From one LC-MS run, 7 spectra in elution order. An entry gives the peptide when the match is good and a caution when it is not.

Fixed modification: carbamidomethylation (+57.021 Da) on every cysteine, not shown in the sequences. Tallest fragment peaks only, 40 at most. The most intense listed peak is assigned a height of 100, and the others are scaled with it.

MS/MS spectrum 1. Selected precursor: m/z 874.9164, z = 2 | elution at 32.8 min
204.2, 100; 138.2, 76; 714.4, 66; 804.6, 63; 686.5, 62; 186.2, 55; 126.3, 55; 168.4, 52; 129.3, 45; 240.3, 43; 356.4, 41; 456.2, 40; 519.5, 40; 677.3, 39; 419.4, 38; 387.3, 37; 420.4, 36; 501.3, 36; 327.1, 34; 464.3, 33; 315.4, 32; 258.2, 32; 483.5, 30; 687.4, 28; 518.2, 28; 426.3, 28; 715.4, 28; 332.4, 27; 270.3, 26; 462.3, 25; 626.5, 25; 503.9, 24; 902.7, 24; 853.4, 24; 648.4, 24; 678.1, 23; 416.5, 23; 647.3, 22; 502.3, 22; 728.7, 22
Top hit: KEEGGTSDPAAAK(carb)GMTR 40%
Observed mass: 1747.818 Da
Peak assignments:
| m/z | ion |
|---|---|
| 240.3 | b2-H2O+ |
| 258.2 | b2+ |
| 387.3 | b3+ |
| 426.3 | b4-H2O+ |
| 464.3 | y4+ |
| 501.3 | b5+ |

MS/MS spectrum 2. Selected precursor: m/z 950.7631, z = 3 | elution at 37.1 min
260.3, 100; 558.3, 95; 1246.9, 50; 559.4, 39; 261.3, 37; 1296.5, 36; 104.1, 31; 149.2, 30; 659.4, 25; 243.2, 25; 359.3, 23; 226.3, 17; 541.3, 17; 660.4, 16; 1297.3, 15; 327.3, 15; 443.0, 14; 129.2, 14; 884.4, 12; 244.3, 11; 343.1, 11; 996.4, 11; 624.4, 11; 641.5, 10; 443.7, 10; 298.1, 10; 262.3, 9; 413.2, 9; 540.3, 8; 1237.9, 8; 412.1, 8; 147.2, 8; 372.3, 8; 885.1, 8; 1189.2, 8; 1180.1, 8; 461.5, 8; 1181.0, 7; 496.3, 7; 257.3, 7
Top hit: MQVDQEEPHTEEQQQQPQTPAENK isolated at M+1 70%; alternatively MQVDQEEPHTEEQQQ(deam)QPQTPAENK 5%
Observed mass: 2849.267 Da (M+1 peak)
Peak assignments, assuming the first:
| m/z | ion |
|---|---|
| 104.1 | imm(M) |
| 129.2 | y1-H2O+ |
| 147.2 | y1+ |
| 243.2 | y2-H2O+ or b2-NH3+ |
| 260.3 | b2+ |
| 359.3 | b3+ |
| 372.3 | y3-H2O+ |
| 443.0 | y8++ |
| 461.5 | y4+ |
| 540.3 | y5-H2O+ |
| 541.3 | y5-NH3+ |
| 558.3 | y5+ |
| 559.4 | y5+ M+1 |
| 641.5 | y6-H2O+ |
| 659.4 | y6+ |
| 884.4 | y8+ |

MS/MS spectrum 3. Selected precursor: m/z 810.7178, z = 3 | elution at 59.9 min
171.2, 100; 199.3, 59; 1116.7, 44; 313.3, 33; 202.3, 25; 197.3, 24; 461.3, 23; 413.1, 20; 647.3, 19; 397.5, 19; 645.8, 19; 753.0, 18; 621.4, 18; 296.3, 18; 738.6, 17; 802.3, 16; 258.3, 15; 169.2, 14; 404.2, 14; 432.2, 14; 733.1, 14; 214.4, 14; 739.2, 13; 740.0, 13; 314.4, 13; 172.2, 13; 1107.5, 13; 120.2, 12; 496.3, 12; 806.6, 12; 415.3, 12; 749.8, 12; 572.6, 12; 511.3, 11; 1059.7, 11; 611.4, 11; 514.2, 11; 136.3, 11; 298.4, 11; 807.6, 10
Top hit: VVNSETPVVVDFHAQWCGPCK isolated at M+1 80%
Observed mass: 2429.132 Da (M+1 peak)
Peak assignments:
| m/z | ion |
|---|---|
| 120.2 | imm(F) |
| 171.2 | a2+ |
| 199.3 | b2+ |
| 296.3 | b3-NH3+ |
| 313.3 | b3+ |
| 404.2 | y3+ |
| 461.3 | y4+ |
| 511.3 | b5-H2O+ |
| 572.6 | y9++ |
| 621.4 | y5+ |
| 645.8 | y10++ |
| 753.0 | y12++ |

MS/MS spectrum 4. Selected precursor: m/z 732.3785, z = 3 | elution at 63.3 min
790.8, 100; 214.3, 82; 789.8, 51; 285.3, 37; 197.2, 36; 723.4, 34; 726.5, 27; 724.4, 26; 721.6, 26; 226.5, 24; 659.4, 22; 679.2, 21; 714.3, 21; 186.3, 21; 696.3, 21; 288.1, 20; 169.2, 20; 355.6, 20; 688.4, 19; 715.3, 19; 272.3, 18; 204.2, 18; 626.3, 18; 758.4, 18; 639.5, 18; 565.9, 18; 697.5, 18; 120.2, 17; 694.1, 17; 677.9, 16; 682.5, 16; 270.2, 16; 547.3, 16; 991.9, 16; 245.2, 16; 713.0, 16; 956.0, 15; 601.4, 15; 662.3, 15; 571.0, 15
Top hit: unidentified
Observed mass: 2194.114 Da

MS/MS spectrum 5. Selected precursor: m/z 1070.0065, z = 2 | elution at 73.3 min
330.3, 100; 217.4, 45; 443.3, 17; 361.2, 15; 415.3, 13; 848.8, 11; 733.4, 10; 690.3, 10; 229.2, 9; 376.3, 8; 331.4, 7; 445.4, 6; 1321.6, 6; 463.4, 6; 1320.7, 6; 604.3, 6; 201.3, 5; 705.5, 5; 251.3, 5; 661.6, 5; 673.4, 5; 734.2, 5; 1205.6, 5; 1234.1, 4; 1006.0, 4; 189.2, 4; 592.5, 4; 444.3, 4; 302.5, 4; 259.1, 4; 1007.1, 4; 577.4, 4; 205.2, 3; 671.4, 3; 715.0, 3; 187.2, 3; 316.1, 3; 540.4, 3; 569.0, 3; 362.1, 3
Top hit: SEIIPMFSNLASDEQDSVR isolated at M+1 70%; alternatively SEIIPMFSN(deam)LASDEQDSVR 15%
Observed mass: 2137.998 Da (M+1 peak)
Peak assignments, assuming the first:
| m/z | ion |
|---|---|
| 189.2 | a2+ |
| 217.4 | b2+ |
| 330.3 | b3+ |
| 361.2 | y3+ |
| 362.1 | y3+ M+1 |
| 415.3 | a4+ |
| 443.3 | b4+ |
| 444.3 | b4+ M+1 |
| 540.4 | b5+ |
| 604.3 | y5+ |
| 671.4 | b6+ |
| 733.4 | y6+ |
| 848.8 | y15++ or y7+ |
| 1320.7 | y12+ |

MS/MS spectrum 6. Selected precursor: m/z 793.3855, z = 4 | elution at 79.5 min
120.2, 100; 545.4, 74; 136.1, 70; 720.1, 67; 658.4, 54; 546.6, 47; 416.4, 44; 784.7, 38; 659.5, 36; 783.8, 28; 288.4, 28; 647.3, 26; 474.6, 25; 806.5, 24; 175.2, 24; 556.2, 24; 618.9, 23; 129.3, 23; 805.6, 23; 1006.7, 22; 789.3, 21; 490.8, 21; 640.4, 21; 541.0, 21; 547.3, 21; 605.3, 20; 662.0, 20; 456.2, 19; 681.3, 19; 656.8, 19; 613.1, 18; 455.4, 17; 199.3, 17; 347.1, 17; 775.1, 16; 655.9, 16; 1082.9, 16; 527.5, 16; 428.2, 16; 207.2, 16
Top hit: GNKPDFHLAMPTEQAESFYNSFLEQLR isolated at M+1 85%
Modified residues: none; Taxon: Mus musculus; Observed mass: 3169.513 Da (M+1 peak); Stretches of unproven order: G1-P4, D5-L8, M10-E13, Q14-S17, F18-Y19, N20-S21
Peak assignments:
| m/z | ion |
|---|---|
| 120.2 | imm(F) |
| 136.1 | imm(Y) |
| 175.2 | y1+ |
| 199.3 | b4++ |
| 288.4 | y2+ |
| 416.4 | y3+ |
| 455.4 | b8++ |
| 490.8 | b9++ |
| 527.5 | y4-H2O+ |
| 545.4 | y4+ |
| 618.9 | b17+++ |
| 658.4 | y5+ |
| 720.1 | b13++ |
| 775.1 | b14-H2O++ |
| 805.6 | y6+ |
| 1006.7 | y8+ |
| 1082.9 | b19++ |

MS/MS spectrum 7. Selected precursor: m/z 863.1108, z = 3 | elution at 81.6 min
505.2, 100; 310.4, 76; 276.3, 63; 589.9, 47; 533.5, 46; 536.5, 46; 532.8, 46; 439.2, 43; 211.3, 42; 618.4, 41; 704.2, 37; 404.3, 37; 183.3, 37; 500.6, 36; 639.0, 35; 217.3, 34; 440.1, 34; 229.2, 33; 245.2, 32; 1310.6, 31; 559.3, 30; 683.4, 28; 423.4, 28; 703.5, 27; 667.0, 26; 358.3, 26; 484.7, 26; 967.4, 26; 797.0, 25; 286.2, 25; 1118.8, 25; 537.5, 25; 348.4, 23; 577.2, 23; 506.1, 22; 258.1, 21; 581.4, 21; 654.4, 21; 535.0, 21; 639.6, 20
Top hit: DGHLLFGQVPLVEIDGM(ox)MLTQTR isolated at M+1 90%
Modified residues: oxidation on M17; Taxon: Mus musculus; Observed mass: 2586.311 Da (M+1 peak); Stretches of unproven order: D1-L4, G7-V9, L11-V12, D15-M18, T22-R23
Peak assignments:
| m/z | ion |
|---|---|
| 258.1 | y2-H2O+ |
| 276.3 | y2+ |
| 404.3 | y3+ |
| 423.4 | b4+ |
| 484.7 | b9++ |
| 505.2 | y4+ |
| 506.1 | y4+ M+1 |
| 532.8 | b10++ |
| 535.0 | y9++ |
| 536.5 | b5+ |
| 618.4 | y5+ |
| 639.0 | b12++ |
| 683.4 | b6+ |
| 703.5 | b13++ |
| 967.4 | b9+ |
| 1310.6 | y11+ |

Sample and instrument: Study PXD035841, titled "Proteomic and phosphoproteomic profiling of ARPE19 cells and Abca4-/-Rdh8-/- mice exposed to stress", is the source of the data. Species in the dataset: Homo sapiens and Mus musculus. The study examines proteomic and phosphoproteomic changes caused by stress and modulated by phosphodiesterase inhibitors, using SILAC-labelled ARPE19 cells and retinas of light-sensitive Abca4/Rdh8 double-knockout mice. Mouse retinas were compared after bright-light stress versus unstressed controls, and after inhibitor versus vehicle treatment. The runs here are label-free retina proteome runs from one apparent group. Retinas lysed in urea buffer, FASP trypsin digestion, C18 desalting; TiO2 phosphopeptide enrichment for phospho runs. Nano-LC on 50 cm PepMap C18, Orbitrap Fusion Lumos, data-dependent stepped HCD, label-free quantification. Conditions of this sample: genotype: Abca4-/-Rdh8-/- double knockout; material: retina. Proteins were cut into peptides with trypsin. The measurements used Orbitrap Fusion Lumos as the mass spectrometer and HCD for fragmentation. Fragment masses are of low resolution, good to about 0.5 m/z.